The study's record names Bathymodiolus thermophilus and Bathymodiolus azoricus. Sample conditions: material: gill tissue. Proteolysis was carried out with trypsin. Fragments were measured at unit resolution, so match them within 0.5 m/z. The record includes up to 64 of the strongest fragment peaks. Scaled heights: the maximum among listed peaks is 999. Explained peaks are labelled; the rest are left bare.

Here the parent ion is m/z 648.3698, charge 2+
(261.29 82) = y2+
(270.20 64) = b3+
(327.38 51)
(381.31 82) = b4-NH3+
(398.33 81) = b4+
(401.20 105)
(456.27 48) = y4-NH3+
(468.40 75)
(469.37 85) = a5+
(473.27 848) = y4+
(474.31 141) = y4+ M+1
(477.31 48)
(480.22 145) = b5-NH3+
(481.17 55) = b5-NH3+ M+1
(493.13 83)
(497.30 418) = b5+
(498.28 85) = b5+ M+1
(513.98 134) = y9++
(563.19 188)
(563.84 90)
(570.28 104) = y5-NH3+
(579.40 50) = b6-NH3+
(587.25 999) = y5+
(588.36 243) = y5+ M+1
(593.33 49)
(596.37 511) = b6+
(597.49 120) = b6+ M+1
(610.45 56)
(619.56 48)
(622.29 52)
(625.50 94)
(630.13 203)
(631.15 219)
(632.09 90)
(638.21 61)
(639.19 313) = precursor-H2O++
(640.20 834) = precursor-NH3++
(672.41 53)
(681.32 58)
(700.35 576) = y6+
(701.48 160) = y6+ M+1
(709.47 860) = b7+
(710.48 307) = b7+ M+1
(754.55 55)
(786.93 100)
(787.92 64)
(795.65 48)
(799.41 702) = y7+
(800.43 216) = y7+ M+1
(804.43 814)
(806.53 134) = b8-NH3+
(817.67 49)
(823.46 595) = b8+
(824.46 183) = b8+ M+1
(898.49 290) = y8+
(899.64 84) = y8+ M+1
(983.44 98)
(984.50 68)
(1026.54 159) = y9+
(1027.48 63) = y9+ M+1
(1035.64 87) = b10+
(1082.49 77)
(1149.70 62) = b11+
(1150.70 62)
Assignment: GIVQVVINPDNK, 0.99
Elemental formula: C57H98N16O18
Calculated monoisotopic mass: 1294.7245 Da
Precursor error: +0.4 ppm
Matched intensity: 76%
Order not fixed by the main ion series: G1-V3, P9-D10